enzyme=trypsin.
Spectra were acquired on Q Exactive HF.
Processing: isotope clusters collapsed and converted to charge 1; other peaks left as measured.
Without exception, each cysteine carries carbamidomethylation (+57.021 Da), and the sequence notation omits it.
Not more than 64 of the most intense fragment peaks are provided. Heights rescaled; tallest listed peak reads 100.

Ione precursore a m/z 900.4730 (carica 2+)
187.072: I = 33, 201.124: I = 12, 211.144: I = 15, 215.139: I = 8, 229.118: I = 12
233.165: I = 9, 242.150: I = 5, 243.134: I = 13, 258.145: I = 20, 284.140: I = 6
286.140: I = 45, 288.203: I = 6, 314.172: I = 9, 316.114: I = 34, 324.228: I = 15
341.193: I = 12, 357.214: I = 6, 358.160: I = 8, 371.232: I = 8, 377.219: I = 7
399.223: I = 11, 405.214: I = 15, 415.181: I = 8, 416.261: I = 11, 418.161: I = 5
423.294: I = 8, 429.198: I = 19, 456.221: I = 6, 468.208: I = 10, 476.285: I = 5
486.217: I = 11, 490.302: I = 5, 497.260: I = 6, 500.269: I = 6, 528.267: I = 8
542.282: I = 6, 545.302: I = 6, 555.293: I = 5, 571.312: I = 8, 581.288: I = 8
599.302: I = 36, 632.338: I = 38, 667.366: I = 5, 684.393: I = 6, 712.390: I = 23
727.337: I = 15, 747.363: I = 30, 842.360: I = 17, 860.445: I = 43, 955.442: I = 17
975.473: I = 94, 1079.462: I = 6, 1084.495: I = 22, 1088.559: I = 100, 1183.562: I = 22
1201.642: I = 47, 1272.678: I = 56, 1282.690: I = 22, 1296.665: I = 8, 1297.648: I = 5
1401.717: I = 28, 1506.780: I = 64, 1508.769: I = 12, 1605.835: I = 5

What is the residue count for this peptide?
The peptide has 16 residues.

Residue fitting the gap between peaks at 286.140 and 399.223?
Observed 113.083, residue mass 113.084, matched to leucine or isoleucine (L/I).

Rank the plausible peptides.
GIDLEALLDLDSEQLR (almost certain, 99%)

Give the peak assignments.
m/z 201.124: internal ID-CO
m/z 215.139: internal LE-CO
m/z 229.118: internal ID
m/z 242.150: internal QL
m/z 243.134: internal LE
m/z 258.145: a3
m/z 286.140: b3
m/z 288.203: y2
m/z 314.172: internal LEA
m/z 358.160: internal DLE
m/z 399.223: b4
m/z 416.261: y3
m/z 429.198: internal DLEA
m/z 500.269: a5
m/z 528.267: b5
m/z 545.302: y4
m/z 571.312: a6
m/z 581.288: b6-H2O
m/z 599.302: b6
m/z 632.338: y5
m/z 684.393: a7
m/z 712.390: b7
m/z 747.363: y6
m/z 860.445: y7
m/z 975.473: y8
m/z 1088.559: y9
m/z 1201.642: y10
m/z 1272.678: y11
m/z 1401.717: y12